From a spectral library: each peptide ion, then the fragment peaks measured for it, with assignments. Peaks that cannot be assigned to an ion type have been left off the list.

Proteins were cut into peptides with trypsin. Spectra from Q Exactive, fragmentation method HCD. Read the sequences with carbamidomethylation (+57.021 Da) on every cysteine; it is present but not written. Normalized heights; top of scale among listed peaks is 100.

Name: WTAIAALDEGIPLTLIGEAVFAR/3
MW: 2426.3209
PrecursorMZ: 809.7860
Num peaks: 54
171.113 4 int GI
175.119 14 y1
183.149 29 int IP-CO
185.129 4 int AI
187.144 9 int LT-CO
199.180 7 int LI-CO
201.123 4 int LD-CO
211.144 23 int IP
215.139 9 int LT
217.082 4 int DE-CO
227.176 4 int LI
229.118 9 int LD
245.077 8 int DE
246.156 6 y2
256.166 5 int AIA
258.108 5 int GEA
268.165 6 int GIP
270.124 6 b2-H2O
284.197 4 int LIG
288.134 5 b2
294.181 54 int PLT-H2O
300.156 7 int ALD
302.098 6 int DEG
312.192 29 int PLT
327.203 4 int AIAA
341.161 14 b3-H2O
357.213 3 int TAIA
359.171 9 b3
371.193 5 int AALD
376.198 5 y3-NH3
393.224 13 y3
425.276 15 int IPLT
444.261 4 a4
472.257 4 b4
492.292 12 y4
538.360 4 int PLTLI
543.293 5 b5
563.329 20 y5
596.320 5 b6-H2O
614.329 9 b6
643.878 7 y12 2+
692.372 21 y6
727.415 8 b7
749.394 100 y7
842.438 4 b8
862.477 56 y8
975.562 18 y9
1010.496 5 b10-H2O
1028.504 16 b10
1076.609 27 y10
1123.576 6 b11-H2O
1141.588 15 b11
1189.695 5 y11
1286.747 50 y12
How sure: near certain